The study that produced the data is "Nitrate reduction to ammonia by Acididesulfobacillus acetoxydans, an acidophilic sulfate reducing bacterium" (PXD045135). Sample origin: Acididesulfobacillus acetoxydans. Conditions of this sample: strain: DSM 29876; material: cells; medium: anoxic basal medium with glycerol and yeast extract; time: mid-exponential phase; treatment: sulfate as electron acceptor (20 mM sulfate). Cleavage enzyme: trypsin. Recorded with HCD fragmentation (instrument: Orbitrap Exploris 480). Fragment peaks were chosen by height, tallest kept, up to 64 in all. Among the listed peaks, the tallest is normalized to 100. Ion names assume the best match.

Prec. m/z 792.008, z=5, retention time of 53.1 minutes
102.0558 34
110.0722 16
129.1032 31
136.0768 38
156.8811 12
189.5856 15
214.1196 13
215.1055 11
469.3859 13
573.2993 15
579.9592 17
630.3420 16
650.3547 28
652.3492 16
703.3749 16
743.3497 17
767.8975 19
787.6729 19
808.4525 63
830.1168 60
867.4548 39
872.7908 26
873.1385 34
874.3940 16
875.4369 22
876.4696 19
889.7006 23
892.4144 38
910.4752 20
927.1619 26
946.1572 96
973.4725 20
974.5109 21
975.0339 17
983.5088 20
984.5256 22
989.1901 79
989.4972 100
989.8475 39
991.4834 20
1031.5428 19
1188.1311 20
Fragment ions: 102.0558 is a1+ | 136.0768 is Imm-Y | 215.1055 is DV internal | 573.2993 is b5-H2O+ | 630.3420 is y12++ | 767.8975 is y14++ | 808.4525 is y15-H2O++ | 830.1168 is y23+++ | 872.7908 is y24+++ | 874.3940 is b8-H2O+ | 892.4144 is b8+ | 910.4752 is y17++ | 927.1619 is y25+++ | 946.1572 is y26+++ | 973.4725 is b9-H2O+ | 974.5109 is y18++ | 989.1901 is y27+++ | 991.4834 is b9+ | 1188.1311 is y22++
Putative peptide: EFKVSADDVEGYQLGQEIKADVFQSGDRIDVVGVSR 90%
PTMs: none
Formula: C172H271N47O60
Theoretical neutral mass: 3954.9599 Da
Cleavages seen: 11 of 35
From protein: Large ribosomal subunit protein uL3 (rplC, A0A8S0WWA4)
Precursor neutral mass: 3955.004 Da
Residues the ladder does not order: E1-D8, G15-I18, A20-V22, F23-Q24, S25-R36